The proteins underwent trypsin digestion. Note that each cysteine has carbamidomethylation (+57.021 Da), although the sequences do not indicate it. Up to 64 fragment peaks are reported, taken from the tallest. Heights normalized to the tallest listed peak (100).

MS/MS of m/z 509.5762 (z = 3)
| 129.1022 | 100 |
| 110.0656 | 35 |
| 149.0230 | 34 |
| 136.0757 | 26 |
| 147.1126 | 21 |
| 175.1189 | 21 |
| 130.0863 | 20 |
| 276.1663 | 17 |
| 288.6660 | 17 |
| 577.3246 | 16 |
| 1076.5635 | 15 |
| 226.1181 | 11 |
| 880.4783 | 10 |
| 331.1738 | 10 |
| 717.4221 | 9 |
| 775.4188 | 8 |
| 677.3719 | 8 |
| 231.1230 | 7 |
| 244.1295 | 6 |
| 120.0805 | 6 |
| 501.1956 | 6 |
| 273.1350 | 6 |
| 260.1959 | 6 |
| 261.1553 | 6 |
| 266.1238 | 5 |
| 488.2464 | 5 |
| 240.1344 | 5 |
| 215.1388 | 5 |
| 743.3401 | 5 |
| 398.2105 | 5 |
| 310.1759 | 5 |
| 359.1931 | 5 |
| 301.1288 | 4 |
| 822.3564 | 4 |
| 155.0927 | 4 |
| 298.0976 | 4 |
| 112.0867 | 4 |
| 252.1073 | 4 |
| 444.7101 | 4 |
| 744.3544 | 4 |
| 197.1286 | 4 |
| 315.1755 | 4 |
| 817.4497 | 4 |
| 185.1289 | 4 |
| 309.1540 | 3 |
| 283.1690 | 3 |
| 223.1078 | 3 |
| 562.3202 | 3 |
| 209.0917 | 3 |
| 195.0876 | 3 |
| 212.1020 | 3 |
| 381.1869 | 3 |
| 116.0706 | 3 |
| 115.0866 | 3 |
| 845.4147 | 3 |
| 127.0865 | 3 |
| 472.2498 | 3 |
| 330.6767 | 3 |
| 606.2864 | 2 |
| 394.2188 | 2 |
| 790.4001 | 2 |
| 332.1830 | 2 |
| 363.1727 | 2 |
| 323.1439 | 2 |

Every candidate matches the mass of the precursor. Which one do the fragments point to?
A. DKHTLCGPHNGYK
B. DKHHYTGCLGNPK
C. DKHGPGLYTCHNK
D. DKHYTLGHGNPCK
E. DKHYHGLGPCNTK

C fits best. Matching the b and y ions to the spectrum gives 4 for A, 3 for B, 6 for C, 3 for D and 3 for E.

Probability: 99%
Fragment matches:
m/z 129.10: y1-H2O
m/z 130.09: y1-NH3
m/z 136.08: Imm-Y
m/z 147.11: y1
m/z 226.12: b2-H2O
m/z 244.13: b2
m/z 261.16: y2
m/z 363.17: b3-H2O
m/z 381.19: b3
m/z 398.21: y3
m/z 822.36: y6